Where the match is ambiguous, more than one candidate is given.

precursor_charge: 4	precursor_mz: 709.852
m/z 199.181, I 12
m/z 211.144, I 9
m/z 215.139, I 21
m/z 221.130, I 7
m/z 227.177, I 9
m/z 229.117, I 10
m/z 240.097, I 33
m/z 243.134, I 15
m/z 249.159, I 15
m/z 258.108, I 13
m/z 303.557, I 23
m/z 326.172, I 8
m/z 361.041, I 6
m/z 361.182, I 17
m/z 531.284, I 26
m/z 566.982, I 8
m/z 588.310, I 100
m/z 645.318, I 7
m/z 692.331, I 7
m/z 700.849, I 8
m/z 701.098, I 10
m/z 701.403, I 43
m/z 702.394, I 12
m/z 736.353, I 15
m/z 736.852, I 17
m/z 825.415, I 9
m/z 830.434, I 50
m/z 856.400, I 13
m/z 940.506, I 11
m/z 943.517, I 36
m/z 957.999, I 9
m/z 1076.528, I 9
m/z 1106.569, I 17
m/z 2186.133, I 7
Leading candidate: EIPLDKEMQDAFQNAYLELGGLGER (confidence 90%)
Elemental formula: C124H194N32O42S; Theoretical neutral mass: 2835.3749 Da; Matched intensity: 58%; Cleavages seen: 8 of 24; From protein: Sodium/potassium-transporting ATPase subunit alpha-2 (ATP1A2, A2VDL6); Position in protein: 524-548; Order taken from the database: E1-I2, P3-A15, G21-L22, G23-R25
Matched peaks: 588.31 is y6; 830.43 is y8; 701.40 is y7; 943.52 is y9; 531.28 is y5; 215.14 is a2; 1106.57 is y10; 361.18 is y3; 243.13 is b2; 229.12 is LD internal; 211.14 is IP internal; 326.17 is PLD internal

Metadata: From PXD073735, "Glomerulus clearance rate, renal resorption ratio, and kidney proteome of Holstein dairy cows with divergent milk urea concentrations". The material is from Bos taurus. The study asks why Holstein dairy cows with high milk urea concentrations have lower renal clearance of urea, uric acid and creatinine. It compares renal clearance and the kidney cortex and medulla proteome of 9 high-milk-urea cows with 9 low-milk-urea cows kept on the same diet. The digesting enzyme was trypsin. The spectra were recorded on Q Exactive HF.